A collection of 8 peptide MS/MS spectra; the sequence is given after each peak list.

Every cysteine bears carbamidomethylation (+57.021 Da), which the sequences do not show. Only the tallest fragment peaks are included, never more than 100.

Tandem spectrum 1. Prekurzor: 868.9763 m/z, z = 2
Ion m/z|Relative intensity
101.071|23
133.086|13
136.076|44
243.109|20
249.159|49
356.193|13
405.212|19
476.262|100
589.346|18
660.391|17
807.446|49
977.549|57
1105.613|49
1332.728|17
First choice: YIQNLQGLFALPFGR
Match confidence: high, 99%
Modifications: none; From protein: E3 ubiquitin-protein ligase TRIP12 (Trip12, G5E870)
Annotated peaks: [(101.071, "Imm-Q"), (136.076, "Imm-Y"), (243.109, "QN internal"), (249.159, "a2+"), (356.193, "IQN internal"), (405.212, "b3+"), (476.262, "y4+"), (589.346, "y5+"), (660.391, "y6+"), (807.446, "y7+"), (977.549, "y9+"), (1105.613, "y10+"), (1332.728, "y12+")]

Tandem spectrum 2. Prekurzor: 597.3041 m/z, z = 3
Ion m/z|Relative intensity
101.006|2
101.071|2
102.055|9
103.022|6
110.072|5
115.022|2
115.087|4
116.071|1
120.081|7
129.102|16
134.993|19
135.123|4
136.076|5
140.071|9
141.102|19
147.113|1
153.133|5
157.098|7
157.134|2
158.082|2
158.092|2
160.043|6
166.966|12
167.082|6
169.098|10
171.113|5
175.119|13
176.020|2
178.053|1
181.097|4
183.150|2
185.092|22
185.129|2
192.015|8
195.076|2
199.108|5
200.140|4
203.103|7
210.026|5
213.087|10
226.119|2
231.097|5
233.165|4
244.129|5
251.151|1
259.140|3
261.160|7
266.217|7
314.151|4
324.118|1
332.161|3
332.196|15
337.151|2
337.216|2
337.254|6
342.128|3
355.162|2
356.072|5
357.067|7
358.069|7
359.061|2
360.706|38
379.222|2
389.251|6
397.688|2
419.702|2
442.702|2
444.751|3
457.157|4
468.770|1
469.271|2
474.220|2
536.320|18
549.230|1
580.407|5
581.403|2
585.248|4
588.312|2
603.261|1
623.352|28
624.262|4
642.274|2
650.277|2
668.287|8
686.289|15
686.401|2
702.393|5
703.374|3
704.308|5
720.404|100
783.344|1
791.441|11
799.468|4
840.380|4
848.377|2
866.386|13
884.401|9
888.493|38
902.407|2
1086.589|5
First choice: ETEDKTPTPAPSFLTR
Match confidence: high, 99%
Modifications: none; From protein: Methylcytosine dioxygenase TET1 (Tet1, Q3URK3)
Annotated peaks: [(102.055, "a1+"), (120.081, "Imm-F"), (141.102, "PA-CO internal"), (157.098, "PS-CO internal"), (158.092, "y1-NH3+"), (167.082, "PS-H2O internal"), (169.098, "PA internal"), (171.113, "TP-CO internal"), (175.119, "y1+"), (181.097, "TP-H2O internal"), (185.092, "PS internal"), (199.108, "TP internal"), (203.103, "a2+"), (213.087, "b2-H2O+"), (231.097, "b2+"), (233.165, "FL-CO internal"), (244.129, "DK internal"), (259.140, "y2-NH3+"), (261.160, "FL internal"), (314.151, "PSF-H2O internal"), (332.161, "PSF internal"), (342.128, "b3-H2O+"), (360.706, "y6++"), (389.251, "y3+"), (442.702, "b8-H2O++"), (444.751, "y8++"), (457.157, "b4-H2O+"), (474.220, "TEDK internal"), (536.320, "y4+"), (585.248, "b5-H2O+"), (603.261, "b5+"), (623.352, "y5+"), (702.393, "y6-H2O+"), (703.374, "y6-NH3+"), (704.308, "b6+"), (720.404, "y6+"), (783.344, "b7-H2O+"), (791.441, "y7+"), (884.401, "b8-H2O+"), (888.493, "y8+"), (902.407, "b8+"), (1086.589, "y10+")]

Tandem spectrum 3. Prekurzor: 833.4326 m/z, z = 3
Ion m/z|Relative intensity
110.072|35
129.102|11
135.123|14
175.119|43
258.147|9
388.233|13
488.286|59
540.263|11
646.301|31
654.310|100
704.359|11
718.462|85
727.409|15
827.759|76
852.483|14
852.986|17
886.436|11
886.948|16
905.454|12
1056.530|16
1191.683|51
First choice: RGHGEEEQRLDLITHPLENVR
Match confidence: fairly high, 90%
Modifications: none; From protein: Methylcytosine dioxygenase TET1 (Tet1, Q3URK3)
Annotated peaks: [(110.072, "Imm-H"), (175.119, "y1+"), (388.233, "y3+"), (654.310, "b11++"), (727.409, "y6+"), (827.759, "precursor-NH3+++"), (852.483, "y14++"), (852.986, "y14++ isotope"), (886.436, "b15++"), (1191.683, "y10+")]

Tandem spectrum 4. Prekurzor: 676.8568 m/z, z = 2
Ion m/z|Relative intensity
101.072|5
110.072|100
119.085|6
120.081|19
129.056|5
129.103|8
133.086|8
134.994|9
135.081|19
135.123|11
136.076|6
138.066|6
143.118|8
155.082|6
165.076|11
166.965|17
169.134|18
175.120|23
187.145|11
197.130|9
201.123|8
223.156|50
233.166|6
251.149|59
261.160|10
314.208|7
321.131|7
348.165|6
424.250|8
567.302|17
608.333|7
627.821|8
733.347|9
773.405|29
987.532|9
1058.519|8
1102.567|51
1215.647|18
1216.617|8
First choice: HLDTLHNFVTR
Match confidence: high, 99%
Modifications: none; From protein: Dystonin (Dst, Q91ZU6)
Annotated peaks: [(110.072, "Imm-H"), (120.081, "Imm-F"), (175.120, "y1+"), (201.123, "VT internal"), (223.156, "a2+"), (251.149, "b2+"), (348.165, "b3-H2O+"), (608.333, "y10++"), (773.405, "y6+"), (987.532, "y8+"), (1102.567, "y9+"), (1215.647, "y10+")]

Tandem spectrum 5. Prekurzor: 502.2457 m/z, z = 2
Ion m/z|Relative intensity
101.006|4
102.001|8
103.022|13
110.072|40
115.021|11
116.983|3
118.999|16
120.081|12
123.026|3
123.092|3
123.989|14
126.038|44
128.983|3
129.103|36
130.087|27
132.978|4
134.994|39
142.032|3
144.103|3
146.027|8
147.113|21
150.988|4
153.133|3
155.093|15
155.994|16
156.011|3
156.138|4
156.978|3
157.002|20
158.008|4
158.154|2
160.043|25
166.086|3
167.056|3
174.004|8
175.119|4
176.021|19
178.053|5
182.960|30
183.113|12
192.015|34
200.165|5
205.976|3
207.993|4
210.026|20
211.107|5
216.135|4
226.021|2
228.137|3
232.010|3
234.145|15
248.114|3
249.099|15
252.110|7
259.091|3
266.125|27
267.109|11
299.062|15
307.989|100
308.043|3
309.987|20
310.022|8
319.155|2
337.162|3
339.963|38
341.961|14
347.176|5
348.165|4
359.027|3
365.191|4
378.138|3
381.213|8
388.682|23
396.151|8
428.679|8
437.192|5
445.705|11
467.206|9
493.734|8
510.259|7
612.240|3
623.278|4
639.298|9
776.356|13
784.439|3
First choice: LNHEEFSK
Match confidence: high, 99%
Modifications: none; From protein: Methylcytosine dioxygenase TET1 (Tet1, Q3URK3)
Annotated peaks: [(110.072, "Imm-H"), (120.081, "Imm-F"), (129.103, "y1-H2O+"), (130.087, "y1-NH3+"), (147.113, "y1+"), (211.107, "b2-NH3+"), (216.135, "y2-H2O+"), (228.137, "b2+"), (234.145, "y2+"), (348.165, "b3-NH3+"), (365.191, "b3+"), (378.138, "HEE-H2O internal"), (381.213, "y3+"), (388.682, "y6++"), (396.151, "HEE internal"), (437.192, "y7-NH3++"), (445.705, "y7++"), (493.734, "precursor-NH3++"), (510.259, "y4+"), (623.278, "b5+"), (639.298, "y5+"), (776.356, "y6+")]

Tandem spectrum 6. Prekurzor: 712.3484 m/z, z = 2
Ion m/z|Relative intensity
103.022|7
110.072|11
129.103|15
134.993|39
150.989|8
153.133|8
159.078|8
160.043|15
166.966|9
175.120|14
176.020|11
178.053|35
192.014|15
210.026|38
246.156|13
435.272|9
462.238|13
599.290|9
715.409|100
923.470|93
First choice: KDDAAPNLHSEAR
Match confidence: fairly high, 90%
Modifications: none; From protein: Protein cordon-bleu (Cobl, Q5NBX1)
Annotated peaks: [(110.072, "Imm-H"), (175.120, "y1+"), (246.156, "y2+"), (599.290, "y5+"), (923.470, "y8+")]

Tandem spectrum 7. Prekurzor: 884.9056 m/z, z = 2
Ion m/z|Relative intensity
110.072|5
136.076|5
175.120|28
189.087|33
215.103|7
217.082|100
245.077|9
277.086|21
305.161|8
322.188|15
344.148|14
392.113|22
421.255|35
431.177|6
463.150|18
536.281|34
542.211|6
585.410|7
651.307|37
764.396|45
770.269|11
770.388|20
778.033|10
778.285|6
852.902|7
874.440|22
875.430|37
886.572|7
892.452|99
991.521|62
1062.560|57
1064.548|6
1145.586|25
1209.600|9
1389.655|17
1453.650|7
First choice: SEVDEM(+15.99)AVQLDDVFR
Match confidence: high, 99%
Modifications: oxidation on M6; From protein: MORC family CW-type zinc finger protein 3 (Morc3, F7BJB9)
Annotated peaks: [(175.120, "y1+"), (189.087, "a2+"), (215.103, "VD internal"), (217.082, "b2+"), (245.077, "DE internal"), (277.086, "EM(+15.99) internal"), (305.161, "y2-NH3+"), (322.188, "y2+"), (392.113, "DEM(+15.99) internal"), (421.255, "y3+"), (431.177, "b4+"), (463.150, "DEM(+15.99)A internal"), (536.281, "y4+"), (542.211, "b5-H2O+"), (651.307, "y5+"), (764.396, "y6+"), (778.285, "b7+"), (852.902, "precursor-CH4SO++"), (874.440, "y7-H2O+"), (875.430, "y7-NH3+"), (892.452, "y7+"), (991.521, "y8+"), (1062.560, "y9+"), (1209.600, "y10+"), (1453.650, "y12+")]

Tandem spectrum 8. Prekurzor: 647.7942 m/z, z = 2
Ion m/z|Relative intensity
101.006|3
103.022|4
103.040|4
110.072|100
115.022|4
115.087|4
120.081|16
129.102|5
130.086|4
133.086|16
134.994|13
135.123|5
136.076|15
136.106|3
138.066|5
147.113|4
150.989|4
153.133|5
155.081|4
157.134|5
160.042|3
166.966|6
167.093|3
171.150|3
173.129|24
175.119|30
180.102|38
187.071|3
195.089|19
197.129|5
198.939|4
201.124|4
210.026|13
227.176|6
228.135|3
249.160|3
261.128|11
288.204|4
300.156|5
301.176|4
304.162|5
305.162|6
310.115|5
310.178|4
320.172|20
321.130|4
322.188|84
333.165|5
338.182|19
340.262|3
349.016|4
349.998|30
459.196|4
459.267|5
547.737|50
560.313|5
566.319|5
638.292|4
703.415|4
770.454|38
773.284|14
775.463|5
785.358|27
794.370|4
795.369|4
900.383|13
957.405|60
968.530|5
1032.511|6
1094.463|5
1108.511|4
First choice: SIHGDFSNDFR
Match confidence: high, 99%
Modifications: none; From protein: Integrator complex subunit 9 (Ints9, Q8K114)
Annotated peaks: [(110.072, "Imm-H"), (120.081, "Imm-F"), (167.093, "HG-CO internal"), (173.129, "a2+"), (175.119, "y1+"), (195.089, "HG internal"), (201.124, "b2+"), (305.162, "y2-NH3+"), (310.115, "HGD internal"), (320.172, "b3-H2O+"), (322.188, "y2+"), (338.182, "b3+"), (547.737, "y9++"), (638.292, "y5+"), (785.358, "y6+"), (900.383, "y7+"), (957.405, "y8+"), (1094.463, "y9+")]

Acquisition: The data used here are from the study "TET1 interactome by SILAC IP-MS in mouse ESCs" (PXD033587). The sample is from Mus musculus. The study asks whether TET1 has catalytic activity-independent functions at bivalent genes in mouse embryonic stem cells by mapping its protein interactome. FLAG-tagged TET1 immunoprecipitates were compared with empty-vector immunoprecipitates by SILAC, in two label-swapped biological replicates. Sample details: material: embryonic stem cells; silac mix: Tet1 FLAG IP (light) vs empty vector IP (heavy). Digestion was done with trypsin. Acquired on LTQ Orbitrap Velos with HCD.